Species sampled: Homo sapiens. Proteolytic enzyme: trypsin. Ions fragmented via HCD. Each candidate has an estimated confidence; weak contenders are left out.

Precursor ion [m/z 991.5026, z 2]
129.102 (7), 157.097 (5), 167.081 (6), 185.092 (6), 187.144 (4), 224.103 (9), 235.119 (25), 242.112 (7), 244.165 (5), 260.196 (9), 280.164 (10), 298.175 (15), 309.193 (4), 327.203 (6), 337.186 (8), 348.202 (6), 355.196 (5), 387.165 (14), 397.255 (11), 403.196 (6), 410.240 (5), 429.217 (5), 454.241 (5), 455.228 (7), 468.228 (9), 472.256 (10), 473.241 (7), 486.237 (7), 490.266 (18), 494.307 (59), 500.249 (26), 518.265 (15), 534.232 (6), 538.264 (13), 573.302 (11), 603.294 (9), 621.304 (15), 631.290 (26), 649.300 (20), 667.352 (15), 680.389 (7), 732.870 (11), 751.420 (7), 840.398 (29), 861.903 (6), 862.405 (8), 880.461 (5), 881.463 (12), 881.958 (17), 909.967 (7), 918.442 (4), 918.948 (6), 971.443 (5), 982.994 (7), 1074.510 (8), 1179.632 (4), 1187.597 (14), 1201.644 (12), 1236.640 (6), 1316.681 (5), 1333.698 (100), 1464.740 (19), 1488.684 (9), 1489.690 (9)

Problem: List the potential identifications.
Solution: YGPSLMPGGNKEAWPHIK (99%)

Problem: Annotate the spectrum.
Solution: 260.196 y2 +IK | 397.255 y3 +H | 494.307 y4 +P | 680.389 y5 +W | 751.420 y6 +A | 880.461 y7 +E | 1179.632 y10 +GNK | 1236.640 y11 +G | 1333.698 y12 +P | 667.352 y12(2+) | 1464.740 y13 +M | 732.870 y13(2+) | 881.463 y16(2+) +PSL | 909.967 y17(2+) +G | 518.265 b5 | 649.300 b6 +M | 1488.684 b14 | 861.903 b16(2+) +PH | 918.442 b17(2+) +I | 129.102 y1-18 | 1316.681 y12-17 | 387.165 b4-18 | 500.249 b5-18 | 631.290 b6-18 | 490.266 a5 | 621.304 a6 | 982.994 precursor-17(2+) | 157.097 internal PS-28 | 167.081 internal PS-18 | 185.092 internal PS | 224.103 internal GPS-18 | 235.119 internal PH | 242.112 internal GPS | 280.164 internal PSL-18 | 298.175 internal PSL | 348.202 internal PHI | 355.196 internal GPSL | 429.217 internal PSLM | 454.241 internal PGGNK | 862.405 b16(2+)+i | 881.958 y16(2+)+i | 918.948 b17(2+)+i | 1489.690 b14+i

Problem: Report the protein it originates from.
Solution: 6-phosphogluconate dehydrogenase, decarboxylating (PGD, P52209), residues 137 to 154.

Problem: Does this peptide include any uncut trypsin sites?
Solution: 1, located after K11.

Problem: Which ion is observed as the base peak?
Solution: m/z 1333.698 represents y12, namely the last 12 residues (PGGNKEAWPHIK), charge 1+.